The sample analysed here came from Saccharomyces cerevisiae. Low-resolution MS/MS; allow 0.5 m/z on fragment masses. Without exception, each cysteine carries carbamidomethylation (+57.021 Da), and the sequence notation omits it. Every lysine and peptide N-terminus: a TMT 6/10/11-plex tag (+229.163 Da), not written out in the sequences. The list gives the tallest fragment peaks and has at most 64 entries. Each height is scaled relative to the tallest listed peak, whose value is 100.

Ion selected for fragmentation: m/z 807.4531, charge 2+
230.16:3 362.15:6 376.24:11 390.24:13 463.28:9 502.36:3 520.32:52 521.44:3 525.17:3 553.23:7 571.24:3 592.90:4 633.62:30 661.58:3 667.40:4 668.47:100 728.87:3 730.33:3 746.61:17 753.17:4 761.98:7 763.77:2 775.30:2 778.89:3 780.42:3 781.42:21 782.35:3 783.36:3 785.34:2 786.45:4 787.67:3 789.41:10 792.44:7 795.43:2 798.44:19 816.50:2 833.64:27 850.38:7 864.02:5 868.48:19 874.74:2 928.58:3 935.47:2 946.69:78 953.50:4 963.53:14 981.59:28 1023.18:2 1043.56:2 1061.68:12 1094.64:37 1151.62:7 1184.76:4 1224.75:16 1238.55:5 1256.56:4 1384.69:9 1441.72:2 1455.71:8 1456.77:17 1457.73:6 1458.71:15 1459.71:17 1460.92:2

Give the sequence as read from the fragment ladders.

The precursor ion (m/z 807.4531, charge 2+) has a neutral mass of 1612.892 Da.

Start at 19.018 (water plus a proton) and follow the y series from the C-terminus:
y1 376.24: +357.22 = K(+229.16)
y2 463.28: +87.04 = S
y3 520.32: +57.04 = G
y4 633.62: +113.30 = L/I
y5 746.61: +112.99 = L/I
y6 833.64: +87.03 = S
y7 946.69: +113.05 = L/I
y8 1061.68: +114.99 = D
y9 1224.75: +163.07 = Y
Remaining mass between the last y ion and MH+: 389.15 = C(+57.02) with the terminal +229.16

Take a proton (1.007) as the start and read the b series from the N-terminus:
b1 390.24: +389.23 = C(+57.02) with the terminal +229.16
b2 553.23: +162.99 = Y
b3 668.47: +115.24 = D
b4 781.42: +112.95 = L/I
b5 868.48: +87.06 = S
b6 981.59: +113.11 = L/I
b7 1094.64: +113.05 = L/I
b8 1151.62: +56.98 = G
b9 1238.55: +86.93 = S
Going from the last b ion to the whole peptide (MH+ minus water): 357.34 = K(+229.16)

matched_peptide = CYDLSLIGSK; calculated_mass = 1612.890 Da. Note that the steps do not separate L from I.

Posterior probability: 0.99
Peak labels: 376.24 y1 +K | 463.28 y2 +S | 520.32 y3 +G | 633.62 y4 +I | 746.61 y5 +L | 833.64 y6 +S | 946.69 y7 +L | 1061.68 y8 +D | 1224.75 y9 +Y | 390.24 b1 +C | 553.23 b2 +Y | 668.47 b3 +D | 781.42 b4 +L | 868.48 b5 +S | 981.59 b6 +L | 1094.64 b7 +I | 1151.62 b8 +G | 1238.55 b9 +S | 502.36 y3-H2O | 816.50 y6-NH3 | 928.58 y7-H2O | 850.38 b5-H2O | 963.53 b6-H2O | 953.50 a6 | 798.44 prec-H2O^2 | 521.44 y3+i | 782.35 b4+i